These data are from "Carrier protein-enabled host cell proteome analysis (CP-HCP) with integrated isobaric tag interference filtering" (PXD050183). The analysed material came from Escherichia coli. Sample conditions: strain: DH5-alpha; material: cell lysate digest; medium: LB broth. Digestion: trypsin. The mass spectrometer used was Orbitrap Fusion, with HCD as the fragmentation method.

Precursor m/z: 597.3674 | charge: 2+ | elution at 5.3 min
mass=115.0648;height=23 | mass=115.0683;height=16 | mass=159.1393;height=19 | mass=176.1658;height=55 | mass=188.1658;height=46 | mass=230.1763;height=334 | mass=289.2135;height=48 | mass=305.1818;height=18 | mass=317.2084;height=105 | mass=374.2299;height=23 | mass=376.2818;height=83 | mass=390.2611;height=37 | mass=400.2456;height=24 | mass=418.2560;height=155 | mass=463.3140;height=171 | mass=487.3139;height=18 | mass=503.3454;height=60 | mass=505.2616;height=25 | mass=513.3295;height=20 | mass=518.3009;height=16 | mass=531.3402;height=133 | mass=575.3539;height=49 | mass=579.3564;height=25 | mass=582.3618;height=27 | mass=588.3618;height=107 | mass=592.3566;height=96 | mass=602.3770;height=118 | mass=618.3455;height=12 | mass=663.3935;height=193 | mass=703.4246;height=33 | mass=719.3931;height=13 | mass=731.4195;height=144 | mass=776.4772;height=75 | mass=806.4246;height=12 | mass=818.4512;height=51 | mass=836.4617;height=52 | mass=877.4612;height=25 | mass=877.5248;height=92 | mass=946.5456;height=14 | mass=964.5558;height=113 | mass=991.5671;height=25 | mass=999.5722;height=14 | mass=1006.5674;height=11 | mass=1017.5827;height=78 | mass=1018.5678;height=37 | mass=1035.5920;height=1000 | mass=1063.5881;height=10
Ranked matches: {"(+229.16)-STIAESK(+229.16)": "99%"}
Modified residues: a TMT 6/10/11-plex tag on the N-terminus and a TMT 6/10/11-plex tag on K7; Measured neutral mass: 1192.720 Da; Stretches of unproven order: none
Explained peaks: 289.2135: a1, 317.2084: b1, 376.2818: y1, 390.2611: a2, 400.2456: b2-H2O, 418.2560: b2, 463.3140: y2, 503.3454: a3, 513.3295: b3-H2O, 531.3402: b3, 588.3618: precursor-H2O++, 592.3566: y3, 602.3770: b4, 663.3935: y4, 703.4246: a5, 731.4195: b5, 776.4772: y5, 818.4512: b6, 877.5248: y6